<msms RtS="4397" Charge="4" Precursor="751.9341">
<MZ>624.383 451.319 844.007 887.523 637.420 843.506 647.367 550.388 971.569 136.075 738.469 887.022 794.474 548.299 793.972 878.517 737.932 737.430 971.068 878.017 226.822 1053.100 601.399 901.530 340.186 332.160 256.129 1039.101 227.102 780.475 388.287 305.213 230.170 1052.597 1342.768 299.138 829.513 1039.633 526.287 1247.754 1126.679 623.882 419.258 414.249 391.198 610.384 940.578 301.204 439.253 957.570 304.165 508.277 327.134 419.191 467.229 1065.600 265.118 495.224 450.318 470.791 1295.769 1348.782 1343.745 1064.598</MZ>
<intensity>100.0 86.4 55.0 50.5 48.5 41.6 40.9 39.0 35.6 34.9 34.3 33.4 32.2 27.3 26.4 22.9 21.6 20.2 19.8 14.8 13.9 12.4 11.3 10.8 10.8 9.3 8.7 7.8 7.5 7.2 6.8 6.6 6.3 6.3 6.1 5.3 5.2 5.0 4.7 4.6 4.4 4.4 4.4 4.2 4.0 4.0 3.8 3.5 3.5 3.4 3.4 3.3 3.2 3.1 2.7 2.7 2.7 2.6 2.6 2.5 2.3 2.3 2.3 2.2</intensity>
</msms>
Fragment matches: 451.319 y1 | 550.388 y2 | 637.420 y3 | 738.469 y4 | 901.530 y5 | 1064.598 y6 | 419.258 b1 | 548.299 b2 | 647.367 b3 | 1247.754 b6 | 624.383 b6²⁺ | 737.430 b8²⁺ | 793.972 b9²⁺ | 843.506 b10²⁺ | 887.022 b11²⁺ | 971.068 b13²⁺ | 1052.597 b14²⁺ | 878.017 b11-H2O²⁺ | 878.517 b11-NH3²⁺ | 227.102 internal PE | 256.129 internal SPA | 265.118 internal YT | 299.138 internal YY-CO | 327.134 internal YY | 332.160 internal PAY | 340.186 internal PEL | 419.191 internal SPAY | 439.253 internal PELV | 495.224 internal PAYY | 526.287 internal PELVS | 601.399 internal PAK(tmtpro) | 940.578 internal PAK(tmtpro)PEL | 136.075 immonium Y | 305.213 intact tag | 737.932 b8²⁺ M+1 | 794.474 b9²⁺ M+1 | 844.007 b10²⁺ M+1 | 887.523 b11²⁺ M+1 | 971.569 b13²⁺ M+1 | 1053.100 b14²⁺ M+1 | 1065.600 y6 M+1
Call: (tmtpro)-NEVPAK(tmtpro)PELVSPAYYTSVK(tmtpro)
Confidence in the match: 99%
Modified residues: a TMTpro tag on the N-terminus, a TMTpro tag on K6 and a TMTpro tag on K19
Chemical formula: C120[13C]21H225N25[15N]6O39
Monoisotopic mass: 3003.7103 Da
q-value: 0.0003
Protein: Fibronectin type-III domain-containing protein (Bd3610, Q6MHD9)
Species: Bdellovibrio bacteriovorus
Neutral mass: 3003.707 Da

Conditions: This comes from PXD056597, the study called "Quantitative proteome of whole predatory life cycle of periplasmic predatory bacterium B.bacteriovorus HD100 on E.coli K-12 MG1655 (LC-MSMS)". Material from Bdellovibrio bacteriovorus HD100 was analysed. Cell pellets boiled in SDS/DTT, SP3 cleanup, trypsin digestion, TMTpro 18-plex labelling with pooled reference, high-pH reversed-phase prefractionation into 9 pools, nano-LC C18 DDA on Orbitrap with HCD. Protease for the digest: trypsin. Acquired on Orbitrap Fusion Lumos.